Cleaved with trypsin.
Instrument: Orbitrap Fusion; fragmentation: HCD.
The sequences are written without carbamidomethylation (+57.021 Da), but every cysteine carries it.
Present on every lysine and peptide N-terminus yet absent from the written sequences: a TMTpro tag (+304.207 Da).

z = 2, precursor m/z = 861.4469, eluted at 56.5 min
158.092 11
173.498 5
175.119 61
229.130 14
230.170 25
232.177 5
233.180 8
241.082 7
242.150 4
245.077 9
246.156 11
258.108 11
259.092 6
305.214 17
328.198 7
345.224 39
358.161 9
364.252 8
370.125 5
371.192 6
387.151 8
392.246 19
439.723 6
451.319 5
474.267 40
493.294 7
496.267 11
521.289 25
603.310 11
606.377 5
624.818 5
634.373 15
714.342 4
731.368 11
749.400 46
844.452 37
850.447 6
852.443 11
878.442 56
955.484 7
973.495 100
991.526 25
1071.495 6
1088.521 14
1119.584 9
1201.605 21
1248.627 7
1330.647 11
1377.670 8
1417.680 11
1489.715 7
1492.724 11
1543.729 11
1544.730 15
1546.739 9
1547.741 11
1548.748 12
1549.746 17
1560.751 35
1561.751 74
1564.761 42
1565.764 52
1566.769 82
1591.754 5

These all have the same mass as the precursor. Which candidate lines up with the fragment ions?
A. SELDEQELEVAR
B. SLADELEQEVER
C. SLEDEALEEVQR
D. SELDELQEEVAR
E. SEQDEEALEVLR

Candidate D.

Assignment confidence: 0.99
Annotation: y8 973.495 | y1 175.119 | b5 878.442 | b4 749.400 | y4 474.267 | y3 345.224 | y7 844.452 | b6 991.526 | b2 521.289 | y10 1201.605 | b1 392.246 | tag ion 305.214 | b3 634.373 | y9 1088.521 | y2-NH3 229.130 | y1-NH3 158.092 | y5 603.310 | y2 246.156 | y11 1330.647 | prec-H2O 2+ 852.443 | int. QE 258.108 | y6 731.368 | int. ELD 358.161 | b7 1119.584 | int. DE 245.077 | int. QEE 387.151 | b9 1377.670 | a1 364.252 | int. EE-H2O 241.082 | a2 493.294 | y8-H2O 955.484 | y3-NH3 328.198 | b8 1248.627 | int. EE 259.092 | y9-NH3 1071.495 | a5 850.447 | int. ELQ 371.192 | a3 606.377 | int. LQ 242.150 | y6-NH3 714.342